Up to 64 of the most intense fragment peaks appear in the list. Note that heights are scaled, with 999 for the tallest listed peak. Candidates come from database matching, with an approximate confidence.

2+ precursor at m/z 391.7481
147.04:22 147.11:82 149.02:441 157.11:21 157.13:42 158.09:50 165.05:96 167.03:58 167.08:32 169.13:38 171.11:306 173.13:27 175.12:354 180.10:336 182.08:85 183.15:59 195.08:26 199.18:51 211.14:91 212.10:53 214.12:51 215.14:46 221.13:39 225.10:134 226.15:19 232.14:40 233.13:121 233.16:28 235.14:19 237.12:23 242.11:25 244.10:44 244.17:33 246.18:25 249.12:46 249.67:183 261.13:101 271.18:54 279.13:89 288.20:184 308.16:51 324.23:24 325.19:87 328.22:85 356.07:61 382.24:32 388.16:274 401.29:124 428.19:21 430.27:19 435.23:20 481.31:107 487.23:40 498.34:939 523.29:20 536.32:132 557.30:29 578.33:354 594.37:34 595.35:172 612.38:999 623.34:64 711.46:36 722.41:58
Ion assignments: 175.12 = y1+, 288.20 = y2+, 401.29 = y3+, 498.34 = y4+, 249.67 = y4++, 612.38 = y5+, 711.46 = y6+, 171.11 = b2+, 157.11 = y1-H2O+, 158.09 = y1-NH3+, 271.18 = y2-NH3+, 481.31 = y4-NH3+, 595.35 = y5-NH3+, 183.15 = internal PL-CO, 211.14 = internal PL, 212.10 = internal NP, 214.12 = internal VN, 324.23 = internal PLL, 325.19 = internal NPL
Interpretation: AVNPLLR
ID confidence: very high, 99%
Mods: none
Chemical formula: C35H63N11O9

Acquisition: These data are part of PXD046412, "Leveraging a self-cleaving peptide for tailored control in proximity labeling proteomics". Biological source: Homo sapiens. Conditions of this sample: material: cells; extract: streptavidin pull-down of biotinylated proteins. Proteins were proteolysed with trypsin. The mass spectrometer used for acquisition was Q Exactive HF. Charge deconvolution was applied to those fragments whose charge was readable.